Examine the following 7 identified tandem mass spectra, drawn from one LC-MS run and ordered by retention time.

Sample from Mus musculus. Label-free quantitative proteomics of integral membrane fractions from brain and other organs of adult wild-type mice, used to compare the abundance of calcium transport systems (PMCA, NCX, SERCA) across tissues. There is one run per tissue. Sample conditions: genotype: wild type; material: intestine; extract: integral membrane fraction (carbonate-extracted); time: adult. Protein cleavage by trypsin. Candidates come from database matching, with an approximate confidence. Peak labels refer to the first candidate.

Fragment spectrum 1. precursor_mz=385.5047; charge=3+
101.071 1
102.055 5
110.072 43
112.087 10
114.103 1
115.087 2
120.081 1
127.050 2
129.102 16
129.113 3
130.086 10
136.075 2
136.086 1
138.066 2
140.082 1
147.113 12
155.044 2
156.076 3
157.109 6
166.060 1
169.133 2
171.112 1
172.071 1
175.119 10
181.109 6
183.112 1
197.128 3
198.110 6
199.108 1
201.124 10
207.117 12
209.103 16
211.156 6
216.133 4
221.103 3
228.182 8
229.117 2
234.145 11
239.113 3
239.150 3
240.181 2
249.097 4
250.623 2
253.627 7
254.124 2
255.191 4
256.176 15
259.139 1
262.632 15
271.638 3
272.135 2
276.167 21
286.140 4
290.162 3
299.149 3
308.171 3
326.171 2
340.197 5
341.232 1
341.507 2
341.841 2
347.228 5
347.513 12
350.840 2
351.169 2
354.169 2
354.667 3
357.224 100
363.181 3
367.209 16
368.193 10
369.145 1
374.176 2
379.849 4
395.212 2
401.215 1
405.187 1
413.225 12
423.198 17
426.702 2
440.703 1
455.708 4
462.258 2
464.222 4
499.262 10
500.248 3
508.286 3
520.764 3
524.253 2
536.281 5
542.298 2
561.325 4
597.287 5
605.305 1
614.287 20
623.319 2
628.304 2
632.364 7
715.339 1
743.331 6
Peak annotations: 110.07 -> Imm-H; 112.09 -> Imm-R-NH3; 175.12 -> y1; 157.11 -> y1-H2O; 597.29 -> y5; 102.06 -> Imm-E; 299.15 -> y5^2; 129.11 -> Imm-R; 363.18 -> y3; 354.67 -> y6-NH3^2; 250.62 -> y4^2; 155.04 -> b2-NH3; 101.07 -> Imm-Q; 172.07 -> b2
Peptide: GNEEQPHGMR
Match confidence: probable, 90%
Molecular formula: C45H71N17O17S | Theoretical neutral mass: 1153.4935 Da | Share of listed intensity explained: 16% | Bond coverage: 5 of 9 | Precursor neutral mass: 1153.492 Da
Probable second peptide in the scan: HAVDISK [z=2] - 147.11 -> y1; 209.10 -> b2; 234.15 -> y2; 308.17 -> b3; 347.23 -> y3; 423.20 -> b4; 462.26 -> y4; 536.28 -> b5; 561.33 -> y5; 632.36 -> y6

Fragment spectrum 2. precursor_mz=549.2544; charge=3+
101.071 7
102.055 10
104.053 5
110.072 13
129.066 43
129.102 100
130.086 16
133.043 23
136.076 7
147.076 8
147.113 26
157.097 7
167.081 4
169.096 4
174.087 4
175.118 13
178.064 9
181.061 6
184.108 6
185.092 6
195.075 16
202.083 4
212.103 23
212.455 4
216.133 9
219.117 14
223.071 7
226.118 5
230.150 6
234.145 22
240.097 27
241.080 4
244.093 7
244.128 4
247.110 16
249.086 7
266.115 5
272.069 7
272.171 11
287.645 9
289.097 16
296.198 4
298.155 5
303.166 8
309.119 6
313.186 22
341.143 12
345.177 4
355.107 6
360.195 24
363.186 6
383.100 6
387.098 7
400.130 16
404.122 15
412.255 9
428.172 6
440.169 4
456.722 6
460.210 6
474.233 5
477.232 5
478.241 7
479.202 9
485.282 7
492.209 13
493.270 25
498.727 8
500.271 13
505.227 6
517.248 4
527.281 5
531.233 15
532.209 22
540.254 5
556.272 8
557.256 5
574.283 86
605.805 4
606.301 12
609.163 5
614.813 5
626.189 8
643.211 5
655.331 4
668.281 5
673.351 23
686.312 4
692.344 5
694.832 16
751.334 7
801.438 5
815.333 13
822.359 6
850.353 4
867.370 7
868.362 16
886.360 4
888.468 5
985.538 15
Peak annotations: 129.10 -> y1-H2O; 574.28 -> y5; 240.10 -> b2-H2O; 147.11 -> y1; 493.27 -> y9^2; 133.04 -> Imm-C(cam); 673.35 -> y6; 313.19 -> internal-PSK; 234.15 -> y2; 400.13 -> b3-H2O; 130.09 -> y1-NH3; 694.83 -> y12^2; 404.12 -> internal-C(+57.02)QD; 985.54 -> y9; 341.14 -> internal-QDP; 606.30 -> y11-NH3^2; 102.06 -> a1; 412.26 -> internal-PSKV; 287.65 -> y5^2; 216.13 -> y2-H2O; 556.27 -> y5-H2O; 101.07 -> Imm-Q; 460.21 -> y4-NH3; 363.19 -> y3; 888.47 -> y8; 477.23 -> y4; 801.44 -> y7; 557.26 -> y5-NH3; 643.21 -> b5-H2O; 614.81 -> y11^2; 241.08 -> b2-NH3; 345.18 -> y3-H2O; 655.33 -> y6-H2O; 686.31 -> y12-NH3^2; 605.81 -> y11-H2O^2
Peptide: EQC(+57.02)QDPSKVPNESK
Match confidence: secure, 99%
Molecular formula: C66H108N20O27S | Theoretical neutral mass: 1644.7413 Da | Share of listed intensity explained: 50% | Bond coverage: 11 of 13 | Precursor neutral mass: 1644.741 Da

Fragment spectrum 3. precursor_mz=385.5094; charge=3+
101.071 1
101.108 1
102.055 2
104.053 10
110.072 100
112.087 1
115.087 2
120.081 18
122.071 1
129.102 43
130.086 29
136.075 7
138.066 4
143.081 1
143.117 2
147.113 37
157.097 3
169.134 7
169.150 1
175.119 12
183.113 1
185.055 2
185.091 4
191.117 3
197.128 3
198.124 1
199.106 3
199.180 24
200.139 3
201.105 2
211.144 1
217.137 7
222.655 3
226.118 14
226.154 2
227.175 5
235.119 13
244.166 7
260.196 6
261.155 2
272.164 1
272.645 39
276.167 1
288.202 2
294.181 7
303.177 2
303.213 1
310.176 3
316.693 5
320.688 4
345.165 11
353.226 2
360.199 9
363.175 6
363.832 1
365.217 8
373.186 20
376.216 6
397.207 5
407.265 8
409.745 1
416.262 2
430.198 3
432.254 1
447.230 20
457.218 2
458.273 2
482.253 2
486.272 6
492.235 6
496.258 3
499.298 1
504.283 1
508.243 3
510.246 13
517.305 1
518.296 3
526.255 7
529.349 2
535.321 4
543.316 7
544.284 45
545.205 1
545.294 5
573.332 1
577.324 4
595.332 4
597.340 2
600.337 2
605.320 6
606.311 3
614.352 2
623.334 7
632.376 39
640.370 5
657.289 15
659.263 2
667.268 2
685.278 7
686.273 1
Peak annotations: 129.10 -> y1-H2O; 147.11 -> y1; 130.09 -> y1-NH3; 120.08 -> Imm-F; 104.05 -> Imm-M; 365.22 -> y3; 294.18 -> y2; 200.14 -> b2; 496.26 -> y4; 430.20 -> b4; 659.26 -> b6; 183.11 -> y3^2; 101.11 -> Imm-K
Peptide: AKDDDNMAFK
Match confidence: secure, 99%
Molecular formula: C48H75N13O18S | Theoretical neutral mass: 1153.5074 Da | Share of listed intensity explained: 21% | Bond coverage: 6 of 9 | Precursor neutral mass: 1153.506 Da

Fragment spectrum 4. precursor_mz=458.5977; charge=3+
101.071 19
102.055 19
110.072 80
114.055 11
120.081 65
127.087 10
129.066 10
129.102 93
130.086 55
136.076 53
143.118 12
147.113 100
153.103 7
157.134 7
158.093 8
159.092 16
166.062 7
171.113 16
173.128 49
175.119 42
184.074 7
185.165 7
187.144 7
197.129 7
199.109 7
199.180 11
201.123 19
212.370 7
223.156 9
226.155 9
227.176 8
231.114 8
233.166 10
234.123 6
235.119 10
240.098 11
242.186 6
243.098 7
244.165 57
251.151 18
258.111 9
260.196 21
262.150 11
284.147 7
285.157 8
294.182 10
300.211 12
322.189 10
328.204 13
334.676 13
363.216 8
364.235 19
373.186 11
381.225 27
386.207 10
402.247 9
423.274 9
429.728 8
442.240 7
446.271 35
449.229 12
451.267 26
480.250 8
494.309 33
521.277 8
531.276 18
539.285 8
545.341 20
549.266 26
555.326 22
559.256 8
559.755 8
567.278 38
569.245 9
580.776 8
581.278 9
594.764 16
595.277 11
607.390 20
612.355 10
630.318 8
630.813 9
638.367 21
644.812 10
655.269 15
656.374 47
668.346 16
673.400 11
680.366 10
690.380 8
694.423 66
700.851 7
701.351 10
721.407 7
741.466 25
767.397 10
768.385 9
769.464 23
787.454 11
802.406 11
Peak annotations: 147.11 -> y1; 129.10 -> y1-H2O; 110.07 -> Imm-H; 694.42 -> y6; 244.17 -> y2; 130.09 -> y1-NH3; 136.08 -> Imm-Y; 567.28 -> b5; 494.31 -> y4; 381.23 -> y3; 451.27 -> internal-SIIH; 549.27 -> b5-H2O; 607.39 -> y5; 364.24 -> internal-IIH; 159.09 -> b3^2; 680.37 -> b6; 767.40 -> b7; 226.16 -> y2-H2O; 480.25 -> b4; 539.29 -> a5; 363.22 -> y3-H2O; 199.11 -> b2-NH3; 284.15 -> b5^2
Peptide: KSTYSISIIHPK
Match confidence: secure, 99%
Molecular formula: C63H104N16O18 | Theoretical neutral mass: 1372.7715 Da | Share of listed intensity explained: 43% | Bond coverage: 9 of 11 | Precursor neutral mass: 1372.771 Da

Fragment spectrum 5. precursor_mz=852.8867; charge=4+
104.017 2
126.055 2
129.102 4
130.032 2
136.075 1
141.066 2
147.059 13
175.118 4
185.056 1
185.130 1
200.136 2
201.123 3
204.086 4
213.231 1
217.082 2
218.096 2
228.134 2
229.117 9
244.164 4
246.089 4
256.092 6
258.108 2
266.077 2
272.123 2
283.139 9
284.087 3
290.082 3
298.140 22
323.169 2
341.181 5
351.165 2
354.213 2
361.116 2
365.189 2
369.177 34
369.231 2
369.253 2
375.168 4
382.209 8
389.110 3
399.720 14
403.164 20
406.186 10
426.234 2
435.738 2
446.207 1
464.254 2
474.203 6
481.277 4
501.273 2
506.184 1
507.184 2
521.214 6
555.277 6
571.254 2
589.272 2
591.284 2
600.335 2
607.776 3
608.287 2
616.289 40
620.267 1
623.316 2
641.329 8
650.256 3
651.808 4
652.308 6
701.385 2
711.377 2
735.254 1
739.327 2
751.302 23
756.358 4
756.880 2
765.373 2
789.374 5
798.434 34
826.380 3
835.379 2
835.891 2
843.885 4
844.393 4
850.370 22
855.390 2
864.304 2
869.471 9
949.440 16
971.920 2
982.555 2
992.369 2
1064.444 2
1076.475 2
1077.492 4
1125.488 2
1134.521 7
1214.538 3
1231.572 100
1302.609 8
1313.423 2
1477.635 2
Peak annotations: 798.43 -> y7; 399.72 -> y7^2; 869.47 -> y8; 244.16 -> y2; 129.10 -> y1-H2O; 864.30 -> b7; 426.23 -> y8-H2O^2; 701.39 -> y6; 982.56 -> y9; 600.34 -> y5; 992.37 -> b8; 217.08 -> b2; 735.25 -> b6
Peptide: SEM(+15.99)ENQEQIEESKEQESSSGGSLAPTVQEPK
Match confidence: probable, 90%
Molecular formula: C137H222N38O61S | Theoretical neutral mass: 3407.5158 Da | Share of listed intensity explained: 13% | Bond coverage: 10 of 30 | Precursor neutral mass: 3407.518 Da

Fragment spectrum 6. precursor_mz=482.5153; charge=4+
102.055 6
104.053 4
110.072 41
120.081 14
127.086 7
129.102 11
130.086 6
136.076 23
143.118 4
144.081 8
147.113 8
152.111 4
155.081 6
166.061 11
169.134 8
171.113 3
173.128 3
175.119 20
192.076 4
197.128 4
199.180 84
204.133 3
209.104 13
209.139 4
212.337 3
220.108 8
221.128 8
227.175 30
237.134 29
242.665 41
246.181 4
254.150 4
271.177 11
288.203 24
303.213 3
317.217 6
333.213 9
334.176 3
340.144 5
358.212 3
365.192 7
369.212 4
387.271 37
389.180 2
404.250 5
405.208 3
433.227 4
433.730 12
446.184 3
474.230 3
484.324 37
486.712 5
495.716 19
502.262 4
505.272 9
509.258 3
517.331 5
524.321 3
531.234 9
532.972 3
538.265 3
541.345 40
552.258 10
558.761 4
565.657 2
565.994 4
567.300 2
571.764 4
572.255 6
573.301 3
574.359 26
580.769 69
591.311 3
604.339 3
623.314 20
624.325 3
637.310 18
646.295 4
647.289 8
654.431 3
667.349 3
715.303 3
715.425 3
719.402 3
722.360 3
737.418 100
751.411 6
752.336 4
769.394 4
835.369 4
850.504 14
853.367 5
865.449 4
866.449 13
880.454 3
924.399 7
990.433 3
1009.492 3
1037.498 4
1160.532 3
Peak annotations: 580.77 -> b10^2; 110.07 -> Imm-H; 242.67 -> y4^2; 541.35 -> y5; 484.32 -> y4; 387.27 -> y3; 237.13 -> b2; 288.20 -> y2; 175.12 -> y1; 495.72 -> b8^2; 637.31 -> b11^2; 271.18 -> y5^2; 552.26 -> b9^2; 169.13 -> internal-PV-CO; 127.09 -> internal-GP-CO; 365.19 -> b3; 155.08 -> internal-GP; 572.26 -> b10-NH3^2; 102.06 -> Imm-E; 486.71 -> b8-H2O^2; 853.37 -> b7; 197.13 -> internal-PV; 571.76 -> b10-H2O^2; 254.15 -> internal-GPV; 209.14 -> a2; 143.12 -> internal-LG-CO; 722.36 -> b13^2; 990.43 -> b8; 1160.53 -> b10; 654.43 -> y6; 171.11 -> internal-LG; 524.32 -> y5-NH3
Peptide: VHQEEETHLGILGPVIR
Match confidence: secure, 99%
Molecular formula: C85H139N25O26 | Theoretical neutral mass: 1926.0323 Da | Share of listed intensity explained: 44% | Bond coverage: 12 of 16 | Precursor neutral mass: 1926.032 Da
Probable second peptide in the scan: LLYGLASVK [z=2] - 147.11 -> y1; 227.18 -> b2; 246.18 -> y2; 333.21 -> y3; 404.25 -> y4; 517.33 -> y5; 574.36 -> y6; 737.42 -> y7; 850.50 -> y8

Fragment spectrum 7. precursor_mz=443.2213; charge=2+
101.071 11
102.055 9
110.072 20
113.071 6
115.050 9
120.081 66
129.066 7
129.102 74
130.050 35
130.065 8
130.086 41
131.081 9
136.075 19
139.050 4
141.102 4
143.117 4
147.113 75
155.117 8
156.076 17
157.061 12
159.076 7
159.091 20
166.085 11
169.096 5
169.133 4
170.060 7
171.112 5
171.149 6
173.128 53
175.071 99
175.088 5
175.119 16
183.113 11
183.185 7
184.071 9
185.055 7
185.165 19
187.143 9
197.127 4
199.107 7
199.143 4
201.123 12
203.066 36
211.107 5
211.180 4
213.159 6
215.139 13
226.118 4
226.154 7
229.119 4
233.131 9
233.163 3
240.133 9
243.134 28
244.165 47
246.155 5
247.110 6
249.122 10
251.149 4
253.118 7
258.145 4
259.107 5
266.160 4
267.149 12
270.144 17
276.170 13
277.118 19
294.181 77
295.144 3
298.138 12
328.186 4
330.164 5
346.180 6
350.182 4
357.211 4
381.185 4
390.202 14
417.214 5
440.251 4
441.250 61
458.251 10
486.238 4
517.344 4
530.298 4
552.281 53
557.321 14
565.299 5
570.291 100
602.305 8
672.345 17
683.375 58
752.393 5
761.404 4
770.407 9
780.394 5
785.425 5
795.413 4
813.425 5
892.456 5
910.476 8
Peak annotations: 570.29 -> y4; 175.07 -> a2; 294.18 -> y2; 147.11 -> y1; 129.10 -> y1-H2O; 120.08 -> Imm-F; 441.25 -> y3; 683.38 -> y5; 173.13 -> internal-SI-CO; 552.28 -> y4-H2O; 130.09 -> y1-NH3; 203.07 -> b2; 243.13 -> internal-IE; 277.12 -> internal-EF; 390.20 -> internal-IEF; 215.14 -> internal-IE-CO; 276.17 -> y2-H2O; 267.15 -> internal-FF-CO; 201.12 -> internal-SI; 298.14 -> b3-H2O; 183.11 -> internal-SI-H2O; 249.12 -> internal-EF-CO; 770.41 -> y6; 102.06 -> Imm-E; 185.06 -> b2-H2O; 752.39 -> y6-H2O; 259.11 -> internal-EF-H2O; 330.16 -> internal-SIE; 295.14 -> internal-FF
Peptide: DSIEFFK
Match confidence: secure, 99%
Molecular formula: C42H60N8O13 | Theoretical neutral mass: 884.4280 Da | Share of listed intensity explained: 62% | Bond coverage: 6 of 6 | Precursor neutral mass: 884.428 Da